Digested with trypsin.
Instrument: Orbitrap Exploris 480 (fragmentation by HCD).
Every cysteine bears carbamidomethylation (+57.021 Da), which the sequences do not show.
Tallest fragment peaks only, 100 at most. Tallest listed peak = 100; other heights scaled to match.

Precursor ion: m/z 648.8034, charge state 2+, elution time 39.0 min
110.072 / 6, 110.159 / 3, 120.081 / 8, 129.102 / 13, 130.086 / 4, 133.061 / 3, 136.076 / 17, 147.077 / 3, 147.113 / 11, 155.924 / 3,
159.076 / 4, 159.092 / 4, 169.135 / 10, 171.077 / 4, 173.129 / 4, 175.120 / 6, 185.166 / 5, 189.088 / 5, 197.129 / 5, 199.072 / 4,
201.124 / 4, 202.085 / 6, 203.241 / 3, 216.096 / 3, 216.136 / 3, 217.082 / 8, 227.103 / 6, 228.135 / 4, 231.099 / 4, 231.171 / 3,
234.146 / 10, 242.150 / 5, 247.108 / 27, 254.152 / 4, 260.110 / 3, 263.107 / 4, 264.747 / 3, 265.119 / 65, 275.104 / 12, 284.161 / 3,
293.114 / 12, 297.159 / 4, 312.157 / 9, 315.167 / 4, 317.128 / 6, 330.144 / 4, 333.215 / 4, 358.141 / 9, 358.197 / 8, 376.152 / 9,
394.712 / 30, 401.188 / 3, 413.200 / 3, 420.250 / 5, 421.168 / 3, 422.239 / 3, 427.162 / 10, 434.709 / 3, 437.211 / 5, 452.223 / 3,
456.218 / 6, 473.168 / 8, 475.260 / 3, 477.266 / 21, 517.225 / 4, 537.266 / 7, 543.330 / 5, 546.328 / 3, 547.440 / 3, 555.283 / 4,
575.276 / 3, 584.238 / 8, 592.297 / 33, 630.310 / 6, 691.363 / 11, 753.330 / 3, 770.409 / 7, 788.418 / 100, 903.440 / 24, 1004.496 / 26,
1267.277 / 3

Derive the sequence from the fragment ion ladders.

The precursor's neutral mass is 1295.592 Da, given m/z 648.8034 and charge 2+.

y ladder, starting at 19.018 for water plus a proton, read from the C-terminus:
y1 147.113: +128.095 = K
y2 234.146: +87.033 = S
y3 333.215: +99.069 = V
y4 420.250: +87.035 = S
y5 477.266: +57.016 = G
y6 592.297: +115.031 = D
y7 691.363: +99.066 = V
y8 788.418: +97.055 = P
y9 903.440: +115.022 = D
y10 1004.496: +101.056 = T
Step from the last y ion to MH+: 292.10 = a gap, perhaps E + Y

What the steps support is <292.10>TDPVDGSVSK; they leave the rest open.

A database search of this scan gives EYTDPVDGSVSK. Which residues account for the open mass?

292.10 Da is EY, whose residues add up to 292.106.
Whole peptide: calculated 1295.588 Da, measured 1295.592.

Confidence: confident
Identified fragments:
- y8, 788.418
- a2, 265.119
- y6, 592.297
- y8 2+, 394.712
- y10, 1004.496
- y9, 903.440
- y5, 477.266
- Imm-Y, 136.076
- y1-H2O, 129.102
- b2, 293.114
- b2-H2O, 275.104
- y7, 691.363
- y1, 147.113
- y2, 234.146
- int PV-CO, 169.135
- b3-H2O, 376.152
- int DPV, 312.157
- int TD, 217.082
- y8-H2O, 770.409
- int PV, 197.129
- int TD-CO, 189.088
- y4, 420.250
- y3, 333.215
- y1-NH3, 130.086
- int PVDGSV, 555.283
- int TD-H2O, 199.072
- y6-NH3, 575.276
- y2-H2O, 216.136
- y9 2+, 452.223